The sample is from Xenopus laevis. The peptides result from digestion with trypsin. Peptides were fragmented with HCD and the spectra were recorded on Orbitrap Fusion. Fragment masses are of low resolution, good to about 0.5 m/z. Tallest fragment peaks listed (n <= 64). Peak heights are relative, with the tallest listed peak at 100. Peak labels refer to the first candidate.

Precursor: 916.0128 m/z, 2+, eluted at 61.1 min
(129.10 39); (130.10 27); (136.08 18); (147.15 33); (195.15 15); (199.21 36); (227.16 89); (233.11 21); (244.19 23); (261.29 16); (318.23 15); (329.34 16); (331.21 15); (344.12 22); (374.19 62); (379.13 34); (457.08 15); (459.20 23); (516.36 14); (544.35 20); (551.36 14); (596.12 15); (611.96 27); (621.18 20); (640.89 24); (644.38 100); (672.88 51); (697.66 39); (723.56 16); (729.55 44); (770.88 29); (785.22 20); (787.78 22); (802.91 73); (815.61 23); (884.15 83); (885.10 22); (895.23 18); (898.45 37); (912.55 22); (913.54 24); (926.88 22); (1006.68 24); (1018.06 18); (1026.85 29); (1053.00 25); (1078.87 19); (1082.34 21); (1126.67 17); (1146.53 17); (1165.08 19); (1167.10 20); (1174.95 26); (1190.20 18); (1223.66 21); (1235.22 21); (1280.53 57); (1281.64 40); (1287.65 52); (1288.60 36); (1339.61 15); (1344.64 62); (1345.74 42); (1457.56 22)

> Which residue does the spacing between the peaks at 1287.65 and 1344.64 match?
Delta = 56.99; match: glycine (G) (residue mass 57.02).

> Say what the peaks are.
147.15 = y1, 1287.65 = y12, 644.38 = y12^2, 1344.64 = y13, 672.88 = y13^2, 729.55 = y14^2, 802.91 = y15^2, 227.16 = b2, 374.19 = b3, 544.35 = b5, 912.55 = b9, 129.10 = y1-18, 199.21 = a2, 516.36 = a5, 1288.60 = y12+i, 1345.74 = y13+i

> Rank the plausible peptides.
IIFIGPPSSAIRDM[+15.9949]GIK, 99%

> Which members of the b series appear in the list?
b2, b3, b5 and b9.

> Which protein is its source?
Methylcrotonoyl-CoA carboxylase subunit alpha, mitochondrial (mccc1.S, Q6GMB7), residues 141 to 157 (other genes whose proteins hold it: 1).

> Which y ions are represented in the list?
y1, y12, y13, y14 and y15.